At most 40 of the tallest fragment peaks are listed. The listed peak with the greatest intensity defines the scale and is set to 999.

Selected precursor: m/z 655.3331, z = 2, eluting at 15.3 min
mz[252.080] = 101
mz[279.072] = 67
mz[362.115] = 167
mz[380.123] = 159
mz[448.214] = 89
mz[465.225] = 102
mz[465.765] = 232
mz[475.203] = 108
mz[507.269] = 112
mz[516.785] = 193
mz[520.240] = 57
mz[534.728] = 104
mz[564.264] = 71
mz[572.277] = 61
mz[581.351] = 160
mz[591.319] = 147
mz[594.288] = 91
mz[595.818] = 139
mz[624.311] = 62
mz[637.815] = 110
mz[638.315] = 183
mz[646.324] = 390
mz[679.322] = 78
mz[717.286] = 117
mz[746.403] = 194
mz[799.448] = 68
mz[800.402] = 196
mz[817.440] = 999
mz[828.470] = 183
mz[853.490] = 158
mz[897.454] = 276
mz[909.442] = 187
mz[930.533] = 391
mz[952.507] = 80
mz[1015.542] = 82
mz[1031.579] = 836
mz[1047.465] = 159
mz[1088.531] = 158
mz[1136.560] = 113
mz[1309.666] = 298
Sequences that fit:
1) DYTLANDAVVTK 90%
Modified residues: none
Error: -3.4 ppm
Bonds covered: 4 of 11
Source protein: Peptidase M24 domain-containing protein (CELE_W08E12.7, Q9N5B3)
Residues: 20-31
Organism: Caenorhabditis elegans
Termini: one end was not made by the enzyme
Residues whose order the peaks leave open: D1-Y2, N6-K12
Labelled peaks: 746.403: y7 | 817.440: y8 | 930.533: y9 | 465.765: y9++ | 1031.579: y10 | 564.264: b5 | 646.324: prec-H2O++ | 1309.666: prec

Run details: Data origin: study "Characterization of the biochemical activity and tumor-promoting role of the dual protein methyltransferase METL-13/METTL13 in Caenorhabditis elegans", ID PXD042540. Origin (species): Caenorhabditis elegans. Digestion enzyme: Glu-C.